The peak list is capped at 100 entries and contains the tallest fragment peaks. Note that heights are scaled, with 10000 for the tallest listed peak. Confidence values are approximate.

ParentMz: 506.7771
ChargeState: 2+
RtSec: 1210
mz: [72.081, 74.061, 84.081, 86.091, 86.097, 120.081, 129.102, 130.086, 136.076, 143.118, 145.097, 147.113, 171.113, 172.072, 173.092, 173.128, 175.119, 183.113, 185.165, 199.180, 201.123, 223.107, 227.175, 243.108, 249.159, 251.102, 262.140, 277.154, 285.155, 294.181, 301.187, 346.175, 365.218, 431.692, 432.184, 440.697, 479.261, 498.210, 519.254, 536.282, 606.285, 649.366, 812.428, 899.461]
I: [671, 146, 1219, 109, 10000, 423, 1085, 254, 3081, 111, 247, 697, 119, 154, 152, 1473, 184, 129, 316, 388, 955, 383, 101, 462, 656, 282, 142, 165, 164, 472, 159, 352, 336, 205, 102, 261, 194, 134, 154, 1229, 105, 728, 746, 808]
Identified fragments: 84.081 imm. K-NH3, 86.097 imm. L/I, 120.081 imm. F, 129.102 y1-H2O, 130.086 y1-NH3, 136.076 imm. Y, 143.118 IG-CO internal, 147.113 y1, 171.113 IG internal, 172.072 GN internal, 173.128 a2, 183.113 b2-H2O, 201.123 b2, 223.107 SY-CO internal, 243.108 GNA internal, 251.102 SY internal, 277.154 y2-NH3, 285.155 IGN internal, 294.181 y2, 346.175 b3-H2O, 365.218 y3, 479.261 y4, 519.254 y5-NH3, 536.282 y5, 649.366 y6, 812.428 y7, 899.461 y8
Match: ISYIGNAFK [99%]
PTMs: none
Precursor error: +0.7 ppm
Share of listed intensity explained: 87%
Taxon: Acetivibrio thermocellus
Order not fixed by the main ion series: none

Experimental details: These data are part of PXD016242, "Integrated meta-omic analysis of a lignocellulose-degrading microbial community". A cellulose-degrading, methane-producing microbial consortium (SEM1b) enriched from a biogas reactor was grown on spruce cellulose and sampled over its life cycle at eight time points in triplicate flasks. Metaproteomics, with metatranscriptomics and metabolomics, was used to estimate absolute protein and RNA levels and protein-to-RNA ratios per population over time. Sample details: organism: SEM1b microbial consortium (Ruminiclostridium thermocellum, Coprothermobacter proteolyticus, Methanothermobacter thermautotrophicus and others); material: cells from culture; medium: spruce cellulose medium; time: 13 h. The digesting enzyme was trypsin. Spectra were recorded on Q Exactive using HCD fragmentation.